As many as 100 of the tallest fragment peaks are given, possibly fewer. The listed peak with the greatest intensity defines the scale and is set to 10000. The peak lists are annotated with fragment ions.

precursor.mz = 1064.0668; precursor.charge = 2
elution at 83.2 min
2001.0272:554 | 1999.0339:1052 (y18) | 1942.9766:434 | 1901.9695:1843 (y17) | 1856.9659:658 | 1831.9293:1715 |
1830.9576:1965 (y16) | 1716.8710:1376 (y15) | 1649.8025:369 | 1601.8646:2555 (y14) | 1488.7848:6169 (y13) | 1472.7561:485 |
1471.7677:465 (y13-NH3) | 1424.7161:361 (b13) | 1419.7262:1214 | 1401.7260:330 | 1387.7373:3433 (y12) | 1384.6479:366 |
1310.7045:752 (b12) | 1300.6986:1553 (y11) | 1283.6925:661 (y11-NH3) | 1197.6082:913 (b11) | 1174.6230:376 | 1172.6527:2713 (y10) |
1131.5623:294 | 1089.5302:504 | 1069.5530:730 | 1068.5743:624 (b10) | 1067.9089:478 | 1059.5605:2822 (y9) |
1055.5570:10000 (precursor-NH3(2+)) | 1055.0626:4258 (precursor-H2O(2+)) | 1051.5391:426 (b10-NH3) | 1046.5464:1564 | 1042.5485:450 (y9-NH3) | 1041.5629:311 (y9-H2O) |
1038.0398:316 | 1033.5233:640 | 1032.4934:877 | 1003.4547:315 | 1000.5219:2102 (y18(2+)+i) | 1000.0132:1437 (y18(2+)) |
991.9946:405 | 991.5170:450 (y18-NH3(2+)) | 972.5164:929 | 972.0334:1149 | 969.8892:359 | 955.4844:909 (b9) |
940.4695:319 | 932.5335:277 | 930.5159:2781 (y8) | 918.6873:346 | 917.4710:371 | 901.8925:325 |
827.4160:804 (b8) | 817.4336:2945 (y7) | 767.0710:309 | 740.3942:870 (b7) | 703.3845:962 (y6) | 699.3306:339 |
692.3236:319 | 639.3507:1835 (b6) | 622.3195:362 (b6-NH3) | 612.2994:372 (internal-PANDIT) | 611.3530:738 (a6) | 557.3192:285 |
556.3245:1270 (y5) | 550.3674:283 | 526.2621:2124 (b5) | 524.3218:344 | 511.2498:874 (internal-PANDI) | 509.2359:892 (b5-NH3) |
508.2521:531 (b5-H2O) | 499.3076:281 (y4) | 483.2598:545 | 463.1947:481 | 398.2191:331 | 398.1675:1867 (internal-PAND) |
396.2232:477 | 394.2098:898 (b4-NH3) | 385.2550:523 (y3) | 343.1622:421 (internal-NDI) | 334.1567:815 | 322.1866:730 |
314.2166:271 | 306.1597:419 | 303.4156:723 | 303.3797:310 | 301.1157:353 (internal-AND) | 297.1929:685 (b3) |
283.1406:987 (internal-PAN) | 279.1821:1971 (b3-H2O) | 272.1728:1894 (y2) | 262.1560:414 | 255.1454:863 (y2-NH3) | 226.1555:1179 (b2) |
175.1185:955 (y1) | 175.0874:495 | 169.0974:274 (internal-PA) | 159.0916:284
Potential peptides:
1. KPANDITSQLEINFGNLPR [99%]
Modifications: none | Formula: C93H151N27O30 | Calculated monoisotopic mass: 2126.1120 Da | Precursor error: +3.3 ppm | Bonds covered: 18 of 18 | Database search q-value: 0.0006 | Source protein: Intracellular hyaluronan-binding protein 4 (HABP4, Q5JVS0) | Protein positions: 348-366 | Protein's organism: Homo sapiens | Observed mass: 2126.119 Da | Order taken from the database: none

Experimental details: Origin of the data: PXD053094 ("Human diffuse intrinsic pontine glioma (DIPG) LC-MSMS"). Sample organism: Homo sapiens. Recorded for this sample: material: anti-Flag immunoprecipitate from whole-cell lysate; extract: Flag affinity pull-down, SDS-PAGE gel bands. The digesting enzyme was trypsin. Fragmentation by HCD; spectra measured on Q Exactive HF.